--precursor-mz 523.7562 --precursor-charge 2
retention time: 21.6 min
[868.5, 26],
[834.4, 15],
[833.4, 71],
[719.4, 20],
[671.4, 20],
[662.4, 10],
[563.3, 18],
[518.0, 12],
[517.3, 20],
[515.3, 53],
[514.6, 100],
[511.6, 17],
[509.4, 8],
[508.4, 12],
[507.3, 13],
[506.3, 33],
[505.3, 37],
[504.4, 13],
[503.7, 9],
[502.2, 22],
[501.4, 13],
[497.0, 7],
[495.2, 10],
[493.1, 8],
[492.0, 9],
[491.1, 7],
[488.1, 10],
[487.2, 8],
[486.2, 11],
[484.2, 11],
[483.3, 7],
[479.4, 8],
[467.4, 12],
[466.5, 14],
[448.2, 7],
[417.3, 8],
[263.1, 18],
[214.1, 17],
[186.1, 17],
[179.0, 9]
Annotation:
m/z 179.0: y1
m/z 448.2: y3
m/z 563.3: y4
m/z 662.4: y5
m/z 719.4: y6
m/z 833.4: y7
m/z 417.3: y7^2
m/z 214.1: b2
m/z 484.2: b5
m/z 868.5: b8
m/z 186.1: a2
m/z 514.6: precursor-H2O^2
m/z 834.4: y7 iso1
Rank 1: NVNGVDRLC(+57.02)
Confidence: 99%
Modified residues: carbamidomethylation on C9; Theoretical neutral mass: 1045.4975 Da; Bond coverage: 6 of 8; Precursor neutral mass: 1045.498 Da; Cleavage: one end was not made by the enzyme

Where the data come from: The sample: run type: standard; material: synthetic tryptic peptide pool. Mass spectrometer: Orbitrap Fusion ETD. Fragmentation method: CID. Fragment m/z values are accurate only to about 0.5. Origin: chemical peptide synthesis.